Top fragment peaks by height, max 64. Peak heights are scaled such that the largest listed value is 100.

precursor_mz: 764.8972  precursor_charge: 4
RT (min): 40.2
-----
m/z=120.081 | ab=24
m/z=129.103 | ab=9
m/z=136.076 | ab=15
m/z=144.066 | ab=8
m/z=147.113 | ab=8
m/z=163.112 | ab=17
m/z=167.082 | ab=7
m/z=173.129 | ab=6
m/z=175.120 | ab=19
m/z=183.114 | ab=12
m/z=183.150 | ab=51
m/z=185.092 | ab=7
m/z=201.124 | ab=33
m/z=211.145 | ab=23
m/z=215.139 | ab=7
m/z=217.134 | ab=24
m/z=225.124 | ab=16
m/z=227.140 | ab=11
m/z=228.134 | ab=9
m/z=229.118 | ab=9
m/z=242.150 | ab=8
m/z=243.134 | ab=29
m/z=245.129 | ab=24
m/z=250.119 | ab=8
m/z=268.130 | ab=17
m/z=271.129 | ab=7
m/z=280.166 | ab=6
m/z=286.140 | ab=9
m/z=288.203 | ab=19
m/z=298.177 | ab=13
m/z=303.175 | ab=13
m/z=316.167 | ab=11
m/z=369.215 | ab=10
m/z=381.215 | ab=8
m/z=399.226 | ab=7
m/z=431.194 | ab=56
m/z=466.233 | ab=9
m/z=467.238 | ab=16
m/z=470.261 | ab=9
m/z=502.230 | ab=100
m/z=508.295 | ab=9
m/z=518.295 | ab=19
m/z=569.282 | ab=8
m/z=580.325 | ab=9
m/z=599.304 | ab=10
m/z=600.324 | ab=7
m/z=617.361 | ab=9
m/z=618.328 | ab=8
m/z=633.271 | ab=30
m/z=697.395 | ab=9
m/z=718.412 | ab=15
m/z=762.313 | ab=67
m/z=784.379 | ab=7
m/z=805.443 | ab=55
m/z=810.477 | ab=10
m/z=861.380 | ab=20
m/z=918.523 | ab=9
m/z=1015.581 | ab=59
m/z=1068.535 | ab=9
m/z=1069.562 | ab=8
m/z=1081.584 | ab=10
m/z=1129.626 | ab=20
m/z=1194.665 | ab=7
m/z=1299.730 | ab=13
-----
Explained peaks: 175.120 [y1 +R]; 288.203 [y2 +L]; 518.295 [y4 +TE]; 617.361 [y5 +V]; 718.412 [y6 +T]; 805.443 [y7 +S]; 918.523 [y8 +I]; 1015.581 [y9 +P]; 508.295 [y9++]; 1129.626 [y10 +N]; 1299.730 [y12 +GL]; 245.129 [b2 +(+26)-AF]; 316.167 [b3 +A]; 431.194 [b4 +D]; 502.230 [b5 +A]; 633.271 [b6 +M]; 762.313 [b7 +E]; 861.380 [b8 +V]; 217.134 [a2]; 167.082 [PS-H2O internal]; 173.129 [IS-CO internal]; 183.114 [IS-H2O internal]; 183.150 [IP-CO internal]; 185.092 [PS internal]; 201.124 [IS internal]; 211.145 [IP internal]; 215.139 [TL internal]; 225.124 [EL-H2O internal]; 228.134 [LN internal]; 229.118 [EV internal]; 242.150 [AGL internal]; 243.134 [EL internal]; 268.130 [PST-H2O internal]; 280.166 [IPS-H2O internal]; 286.140 [PST internal]; 298.177 [IPS internal]; 399.226 [IPST internal]; 470.261 [PSTLA internal]; 599.304 [PSTLAE internal]; 120.081 [immonium F]
Proposed peptide: (+26)-AFADAMEVIPSTLAENAGLNPISTVTELR
Conf.: probable
Theoretical neutral mass: 3055.5536 Da; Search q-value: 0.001; Protein's organism: Homo sapiens

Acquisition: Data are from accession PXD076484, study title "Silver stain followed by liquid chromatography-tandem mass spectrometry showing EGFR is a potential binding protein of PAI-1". The specimen is from Homo sapiens. Recorded for this sample: strain: Panc-1; material: pancreatic ductal adenocarcinoma cells; treatment: pull-down with bait Flag-PAI-1; extract: anti-Flag immunoprecipitate. The sample was digested using trypsin. Which instrument and fragmentation? Q Exactive Plus and HCD.